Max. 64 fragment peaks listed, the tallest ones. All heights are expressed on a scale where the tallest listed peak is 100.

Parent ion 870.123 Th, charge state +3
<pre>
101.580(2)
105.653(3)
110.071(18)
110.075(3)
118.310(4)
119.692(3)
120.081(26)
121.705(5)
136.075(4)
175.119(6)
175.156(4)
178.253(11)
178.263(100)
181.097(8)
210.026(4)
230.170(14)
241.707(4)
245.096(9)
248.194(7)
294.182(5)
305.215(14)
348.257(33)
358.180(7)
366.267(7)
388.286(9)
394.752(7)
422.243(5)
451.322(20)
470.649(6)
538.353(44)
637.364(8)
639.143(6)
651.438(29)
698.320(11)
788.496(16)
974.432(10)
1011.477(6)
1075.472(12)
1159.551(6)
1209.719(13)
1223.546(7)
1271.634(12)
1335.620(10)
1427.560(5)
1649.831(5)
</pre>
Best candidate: (tmtpro)-M(ox)MDFETFLPM(ox)LQHISK(tmtpro)
Est. probability: 0.60
Other candidates: (tmtpro)-MM(ox)DFETFLPM(ox)LQHISK(tmtpro) (prob. 0.40)
Too few site-determining ions to place the modification firmly.
Protein match: Myosin light chain 3 (Myl3, P09542); Position in protein: 117-132; Observed mass: 2607.347 Da
Interpreted peaks (first sequence):
110.071 → immonium H
120.081 → immonium F
305.215 → tag ion
358.180 → internal LPM(ox)
394.752 → y4^2+
451.322 → y1
538.353 → y2
637.364 → y8^2+
651.438 → y3
698.320 → b3
788.496 → y4
974.432 → b5
1011.477 → b6-64
1075.472 → b6
1271.634 → b8-64
1335.620 → b8

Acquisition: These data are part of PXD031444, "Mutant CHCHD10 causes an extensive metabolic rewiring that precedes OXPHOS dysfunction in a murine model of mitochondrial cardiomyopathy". Sampled organism(s): Mus musculus. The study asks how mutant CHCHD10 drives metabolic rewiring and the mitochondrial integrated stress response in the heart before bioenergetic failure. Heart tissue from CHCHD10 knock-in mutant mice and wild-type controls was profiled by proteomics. The sample: material: heart. Proteolysis was carried out with trypsin. Spectra from Orbitrap Fusion Lumos, fragmentation method HCD.